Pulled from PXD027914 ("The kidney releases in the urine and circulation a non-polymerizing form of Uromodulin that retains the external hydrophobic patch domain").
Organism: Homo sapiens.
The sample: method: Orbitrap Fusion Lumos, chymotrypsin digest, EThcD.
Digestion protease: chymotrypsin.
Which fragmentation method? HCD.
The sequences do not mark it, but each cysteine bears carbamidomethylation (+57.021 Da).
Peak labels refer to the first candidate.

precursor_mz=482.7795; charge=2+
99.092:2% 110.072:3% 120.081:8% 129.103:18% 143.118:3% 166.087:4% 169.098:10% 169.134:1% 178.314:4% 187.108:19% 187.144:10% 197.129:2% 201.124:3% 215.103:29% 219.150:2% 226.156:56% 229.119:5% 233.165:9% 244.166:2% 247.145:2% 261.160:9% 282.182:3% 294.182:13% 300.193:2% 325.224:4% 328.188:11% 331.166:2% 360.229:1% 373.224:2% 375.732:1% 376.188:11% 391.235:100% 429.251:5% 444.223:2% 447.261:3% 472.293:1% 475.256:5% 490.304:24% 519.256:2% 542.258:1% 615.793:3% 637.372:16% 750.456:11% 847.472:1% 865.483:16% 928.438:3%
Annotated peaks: 391.235 [y3] | 226.156 [PK internal] | 215.103 [b2] | 490.304 [y4] | 187.108 [a2] | 637.372 [y5] | 865.483 [y7] | 294.182 [y2] | 750.456 [y6] | 376.188 [DLF internal] | 328.188 [b3] | 261.160 [LF internal] | 233.165 [LF-CO internal] | 120.081 [imm(F)] | 475.256 [b4] | 229.119 [DL internal] | 166.087 [y1] | 325.224 [VPK internal] | 447.261 [a4] | 201.124 [DL-CO internal] | 247.145 [FV internal] | 219.150 [FV-CO internal] | 373.224 [y3-H2O] | 197.129 [VP internal] | 300.193 [a3] | 169.134 [VP-CO internal] | 360.229 [LFV internal] | 847.472 [y7-H2O] | 472.293 [y4-H2O] | 375.732 [y6 2+]
Proposed peptides:
- VDLFVPKF: high
Modified residues: none
Chemical formula: C49H73N9O11
Precursor mass error: +1.5 ppm
Intensity explained: 84%
Backbone bonds with an ion: 7 of 7
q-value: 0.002
Protein match: Thyroxine-binding globulin (SERPINA7, P05543)
Precursor neutral mass: 963.544 Da